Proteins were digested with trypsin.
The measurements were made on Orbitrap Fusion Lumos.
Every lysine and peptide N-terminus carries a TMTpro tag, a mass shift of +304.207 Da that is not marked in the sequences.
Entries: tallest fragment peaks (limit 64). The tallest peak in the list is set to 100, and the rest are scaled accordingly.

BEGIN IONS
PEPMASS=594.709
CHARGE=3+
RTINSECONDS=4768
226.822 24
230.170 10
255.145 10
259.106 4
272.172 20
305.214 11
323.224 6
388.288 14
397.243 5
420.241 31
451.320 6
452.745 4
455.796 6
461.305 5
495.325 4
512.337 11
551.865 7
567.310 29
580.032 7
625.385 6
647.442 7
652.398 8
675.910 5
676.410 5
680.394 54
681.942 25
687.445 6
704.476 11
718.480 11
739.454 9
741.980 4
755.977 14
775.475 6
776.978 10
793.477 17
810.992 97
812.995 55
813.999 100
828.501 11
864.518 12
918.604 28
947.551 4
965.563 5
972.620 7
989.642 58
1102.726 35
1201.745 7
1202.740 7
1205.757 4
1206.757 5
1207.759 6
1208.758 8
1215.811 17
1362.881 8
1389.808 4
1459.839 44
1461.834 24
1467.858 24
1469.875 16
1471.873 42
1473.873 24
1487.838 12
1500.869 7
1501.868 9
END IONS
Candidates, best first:
- DFLIATLKPR [99%]
Modified residues: only the fixed ones
Bonds covered: 8 of 9
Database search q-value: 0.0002
Precursor neutral mass: 1781.105 Da
Order not shown by the fragments: P9-R10
Fragment ions: 272.172 (y2) | 704.476 (y3) | 918.604 (y5) | 989.642 (y6) | 495.325 (y6^2) | 1102.726 (y7) | 551.865 (y7^2) | 1215.811 (y8) | 1362.881 (y9) | 681.942 (y9^2) | 420.241 (b1) | 567.310 (b2) | 680.394 (b3) | 793.477 (b4) | 864.518 (b5) | 965.563 (b6) | 755.977 (b8^2) | 255.145 (y2-NH3) | 687.445 (y3-NH3) | 972.620 (y6-NH3) | 775.475 (b4-H2O) | 947.551 (b6-H2O) | 652.398 (a3) | 647.442 (internal TLK) | 718.480 (internal ATLK) | 305.214 (tag ion)